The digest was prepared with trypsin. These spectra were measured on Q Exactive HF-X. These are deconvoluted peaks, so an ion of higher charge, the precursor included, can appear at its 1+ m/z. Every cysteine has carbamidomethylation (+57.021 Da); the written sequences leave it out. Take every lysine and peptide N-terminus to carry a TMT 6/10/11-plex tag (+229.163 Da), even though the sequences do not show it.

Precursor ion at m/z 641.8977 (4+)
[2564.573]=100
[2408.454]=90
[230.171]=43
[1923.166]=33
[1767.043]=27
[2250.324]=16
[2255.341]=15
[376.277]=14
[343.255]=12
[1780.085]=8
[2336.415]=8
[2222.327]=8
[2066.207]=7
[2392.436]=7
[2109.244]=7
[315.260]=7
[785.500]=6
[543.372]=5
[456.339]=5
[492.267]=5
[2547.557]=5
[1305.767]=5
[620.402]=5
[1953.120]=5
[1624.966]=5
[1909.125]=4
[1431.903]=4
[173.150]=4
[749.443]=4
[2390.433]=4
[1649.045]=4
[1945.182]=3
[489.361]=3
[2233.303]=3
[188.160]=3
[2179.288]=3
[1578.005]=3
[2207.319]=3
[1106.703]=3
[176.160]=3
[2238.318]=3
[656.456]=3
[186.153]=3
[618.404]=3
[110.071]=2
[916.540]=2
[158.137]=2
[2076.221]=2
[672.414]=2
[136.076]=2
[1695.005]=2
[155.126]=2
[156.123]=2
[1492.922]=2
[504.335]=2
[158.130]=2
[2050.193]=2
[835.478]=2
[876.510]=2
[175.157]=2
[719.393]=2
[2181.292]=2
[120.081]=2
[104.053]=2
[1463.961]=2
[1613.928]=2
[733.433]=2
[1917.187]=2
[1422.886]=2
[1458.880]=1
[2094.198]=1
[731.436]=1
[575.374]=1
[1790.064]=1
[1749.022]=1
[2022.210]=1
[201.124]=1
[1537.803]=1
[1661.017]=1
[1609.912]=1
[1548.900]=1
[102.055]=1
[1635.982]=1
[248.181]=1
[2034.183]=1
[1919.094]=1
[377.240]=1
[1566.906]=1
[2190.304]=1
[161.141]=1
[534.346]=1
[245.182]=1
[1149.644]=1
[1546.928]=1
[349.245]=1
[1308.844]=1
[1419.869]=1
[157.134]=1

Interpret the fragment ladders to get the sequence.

Precursor m/z 641.8977 at 4+ works out to 2563.562 Da neutral mass.

y ladder, read from the C-terminal end, beginning with water plus a proton (19.018):
y1 376.277: +357.259 = K(+229.16)
y2 489.361: +113.084 = L/I
y3 620.402: +131.041 = M
y4 749.443: +129.041 = E
y5 1106.703: +357.260 = K(+229.16)
y6 1463.961: +357.258 = K(+229.16)
y7 1578.005: +114.044 = N
y8 1649.045: +71.040 = A
y9 1780.085: +131.040 = M
y10 1909.125: +129.040 = E
y11 2022.210: +113.085 = L/I
y12 2109.244: +87.034 = S
y13 2222.327: +113.083 = L/I
From the last y ion to the intact peptide (MH+): 342.24 = L/I with the terminal +229.16

The b series is read from the N-terminus and starts from a proton (1.007):
b1 343.255: +342.248 = L/I with the terminal +229.16
b2 456.339: +113.084 = L/I
b3 543.372: +87.033 = S
b4 656.456: +113.084 = L/I
b5 785.500: +129.044 = E
b6 916.540: +131.040 = M
b 1458.880: +542.340 = a stretch of undetermined residues
b 1945.182: +486.302 = a gap, perhaps E + K(+229.16)
b 2076.221: +131.039 = M
Mass difference, last b ion to MH+ minus H2O: 470.34 = a gap, perhaps K(+229.16) + L/I

The peptide LLSLEMANKKEMLK is the match, with a theoretical mass of 2563.562 Da. The steps do not tell L from I, so the letters chosen there are not shown by the ladders.

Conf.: very strong, 99%
Assigned peaks: 102.055 -> E immonium | 104.053 -> M immonium | 230.171 -> intact tag | 245.182 -> y2(2+) | 315.260 -> a1 | 343.255 -> b1 | 376.277 -> y1 | 456.339 -> b2 | 489.361 -> y2 | 543.372 -> b3 | 620.402 -> y3 | 656.456 -> b4 | 731.436 -> y4-18 | 749.443 -> y4 | 785.500 -> b5 | 916.540 -> b6 | 1106.703 -> y5 | 1458.880 -> b9 | 1463.961 -> y6 | 1578.005 -> y7 | 1649.045 -> y8 | 1780.085 -> y9 | 1909.125 -> y10 | 1917.187 -> a11 | 1945.182 -> b11 | 2022.210 -> y11 | 2076.221 -> b12 | 2109.244 -> y12 | 2222.327 -> y13 | 2564.573 -> precursor